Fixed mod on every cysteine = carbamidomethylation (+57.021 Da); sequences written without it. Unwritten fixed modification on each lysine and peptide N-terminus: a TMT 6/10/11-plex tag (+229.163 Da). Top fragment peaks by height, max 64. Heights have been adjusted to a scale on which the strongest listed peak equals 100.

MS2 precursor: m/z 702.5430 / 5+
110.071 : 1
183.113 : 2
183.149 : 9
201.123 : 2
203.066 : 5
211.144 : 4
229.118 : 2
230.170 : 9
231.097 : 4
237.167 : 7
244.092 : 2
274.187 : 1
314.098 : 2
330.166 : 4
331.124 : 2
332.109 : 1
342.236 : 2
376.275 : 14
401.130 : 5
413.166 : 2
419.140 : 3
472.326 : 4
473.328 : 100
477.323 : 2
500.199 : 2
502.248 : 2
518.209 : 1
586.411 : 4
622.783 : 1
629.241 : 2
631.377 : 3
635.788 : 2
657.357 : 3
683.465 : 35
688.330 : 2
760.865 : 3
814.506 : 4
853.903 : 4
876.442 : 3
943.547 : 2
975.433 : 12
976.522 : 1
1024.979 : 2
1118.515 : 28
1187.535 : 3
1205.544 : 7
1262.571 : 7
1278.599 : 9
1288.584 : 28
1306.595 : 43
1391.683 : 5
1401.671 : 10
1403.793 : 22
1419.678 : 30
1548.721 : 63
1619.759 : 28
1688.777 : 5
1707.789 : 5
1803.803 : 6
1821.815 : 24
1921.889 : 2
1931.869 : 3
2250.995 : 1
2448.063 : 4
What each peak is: {"internal TV-H2O": 183.11, "internal PL-CO": 183.15, "internal TV": 201.12, "internal DS": 203.07, "internal PL": 211.14, "internal VE": 229.12, "intact tag": 230.17, "y2++": 237.17, "internal DQ": 244.09, "internal EDS-H2O": 314.10, "internal TVE": 330.17, "internal SDQ": 331.12, "internal EDS": 332.11, "y4++": 342.24, "y1": 376.28, "internal SDDT": 419.14, "y2": 473.33, "b6++": 502.25, "y3": 586.41, "y4": 683.47, "y5": 814.51, "b13++": 853.90, "y6": 943.55, "b15++": 975.43, "b16++": 1024.98, "b7": 1118.52, "b8-H2O": 1187.54, "b8": 1205.54, "a9": 1278.60, "b9-H2O": 1288.58, "b9": 1306.60, "a10": 1391.68, "b10-H2O": 1401.67, "b10": 1419.68, "b11": 1548.72, "b12": 1619.76, "b13-H2O": 1688.78, "b14-H2O": 1803.80, "b14": 1821.82, "b15-H2O": 1931.87, "b18": 2251.00}
ID: TREEEEDSTIEASDQVSDDTVEMPLPK
How sure: 99%
Mods: only the fixed ones; Mass error: -0.9 ppm; Backbone bonds with an ion: 18 of 26; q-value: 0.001; Source protein: Nucleoprotein TPR (TPR, P12270); Location: 1831-1857; Taxon: Homo sapiens; Measured neutral mass: 3507.679 Da; Residues the ladder does not order: T1-E6, S17-D18, D19-V21

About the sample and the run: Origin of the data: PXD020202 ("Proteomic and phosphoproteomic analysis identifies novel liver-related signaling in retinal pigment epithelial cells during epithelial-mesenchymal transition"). Sample: Homo sapiens. The sample: strain: hiPSC-derived retinal pigment epithelium (from IMR-90 fibroblast iPSCs); material: cells. The peptides come from proteins digested with trypsin. The peptides were measured on Q Exactive. Processing: isotope clusters collapsed and converted to charge 1; other peaks left as measured.